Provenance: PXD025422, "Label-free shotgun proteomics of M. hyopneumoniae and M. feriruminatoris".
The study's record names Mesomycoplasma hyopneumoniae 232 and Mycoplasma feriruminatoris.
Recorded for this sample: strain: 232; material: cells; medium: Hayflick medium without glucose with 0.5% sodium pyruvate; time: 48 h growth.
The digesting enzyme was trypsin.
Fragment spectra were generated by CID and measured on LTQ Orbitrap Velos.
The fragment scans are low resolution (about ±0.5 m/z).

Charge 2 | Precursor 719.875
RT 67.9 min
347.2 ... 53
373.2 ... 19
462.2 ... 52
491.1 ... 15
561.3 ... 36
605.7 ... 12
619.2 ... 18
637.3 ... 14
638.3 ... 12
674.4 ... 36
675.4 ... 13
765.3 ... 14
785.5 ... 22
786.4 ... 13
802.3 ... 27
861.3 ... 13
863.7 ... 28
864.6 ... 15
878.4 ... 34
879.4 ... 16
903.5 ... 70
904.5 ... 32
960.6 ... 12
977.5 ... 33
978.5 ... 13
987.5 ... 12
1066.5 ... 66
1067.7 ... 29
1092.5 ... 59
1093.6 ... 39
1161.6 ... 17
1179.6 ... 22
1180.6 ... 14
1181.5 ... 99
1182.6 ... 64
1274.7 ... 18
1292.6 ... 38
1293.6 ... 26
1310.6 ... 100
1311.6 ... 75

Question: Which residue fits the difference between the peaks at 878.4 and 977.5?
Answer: Peak-to-peak difference 99.1; matches valine (V), residue mass 99.1.

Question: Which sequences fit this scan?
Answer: KEDYTQLVDSIK
Match confidence: 99%

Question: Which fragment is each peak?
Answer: y3 (347.2), y4 (462.2), y5 (561.3), y6 (674.4), y7 (802.3), y8 (903.5), y9 (1066.5), y10 (1181.5), y11 (1310.6), b3 (373.2), b5 (637.3), b6 (765.3), b7 (878.4), b8 (977.5), b9 (1092.5), b10 (1179.6), b11 (1292.6), y7-NH3 (785.5), b5-H2O (619.2), b7-NH3 (861.3), b10-H2O (1161.6), b11-H2O (1274.7), y6+i (675.4), y7-NH3+i (786.4), b7+i (879.4), y8+i (904.5), b8+i (978.5), y9+i (1067.7), b9+i (1093.6), b10+i (1180.6), y10+i (1182.6), y11+i (1311.6)

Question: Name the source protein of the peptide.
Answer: Uncharacterized protein (mhp385, Q600R9, Mesomycoplasma hyopneumoniae), residues 847 to 858.

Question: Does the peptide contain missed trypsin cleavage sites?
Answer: Number missed: 1, directly after K1.